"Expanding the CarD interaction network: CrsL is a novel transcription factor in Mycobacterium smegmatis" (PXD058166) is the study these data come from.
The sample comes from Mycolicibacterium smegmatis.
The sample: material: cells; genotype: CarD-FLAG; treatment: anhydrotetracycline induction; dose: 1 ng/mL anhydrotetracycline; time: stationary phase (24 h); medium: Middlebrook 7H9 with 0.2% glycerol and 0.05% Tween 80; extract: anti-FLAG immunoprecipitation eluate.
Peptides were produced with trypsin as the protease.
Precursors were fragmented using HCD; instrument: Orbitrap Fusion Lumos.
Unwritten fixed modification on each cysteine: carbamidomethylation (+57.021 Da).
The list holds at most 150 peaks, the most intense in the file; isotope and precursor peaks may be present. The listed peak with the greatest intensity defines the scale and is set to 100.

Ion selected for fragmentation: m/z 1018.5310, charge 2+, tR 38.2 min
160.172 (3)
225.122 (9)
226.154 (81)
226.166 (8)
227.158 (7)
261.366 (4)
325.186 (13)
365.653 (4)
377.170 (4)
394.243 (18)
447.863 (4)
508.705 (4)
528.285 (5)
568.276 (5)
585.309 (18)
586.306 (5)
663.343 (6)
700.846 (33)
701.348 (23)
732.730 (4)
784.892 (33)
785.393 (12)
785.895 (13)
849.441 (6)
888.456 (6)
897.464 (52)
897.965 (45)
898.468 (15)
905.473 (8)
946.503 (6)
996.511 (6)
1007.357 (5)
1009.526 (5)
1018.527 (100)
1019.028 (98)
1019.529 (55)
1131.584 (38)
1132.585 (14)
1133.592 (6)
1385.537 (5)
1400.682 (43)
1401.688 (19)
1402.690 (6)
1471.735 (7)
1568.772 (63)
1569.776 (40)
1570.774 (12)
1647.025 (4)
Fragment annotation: 528.29 y4 | 585.31 y5 | 946.50 y8 | 1131.58 y10 | 1400.68 y13 | 700.85 y13++ | 1471.74 y14 | 1568.77 y15 | 784.89 y15++ | 897.46 y17++ | 905.47 b9 | 568.28 y5-NH3 | 225.12 b2-H2O | 1009.53 prec-H2O++ | 1018.53 prec++ | 226.15 internal PK | 394.24 internal PKPA | 227.16 internal PK isotope | 701.35 y13++ isotope | 785.39 y15++ isotope | 785.90 y15++ 2nd isotope | 897.97 y17++ isotope | 898.47 y17++ 2nd isotope | 1019.03 prec++ isotope | 1019.53 prec++ 2nd isotope | 1132.59 y10 isotope | 1133.59 y10 2nd isotope | 1401.69 y13 isotope | 1402.69 y13 2nd isotope | 1569.78 y15 isotope | 1570.77 y15 2nd isotope
Leading candidate: [Acetyl]-TVPKPAPGDGQTFLGPQQR [high]
Formula: C90H142N26O28
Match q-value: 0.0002
From protein: Glycerol-3-phosphate dehydrogenase (MSMEG_1736, A0QT70)
Position in protein: 2-20
Observed mass: 2035.047 Da
Order taken from the database: T1-V2, P3-K4, P7-D9, G10-Q11, T12-L14, P16-R19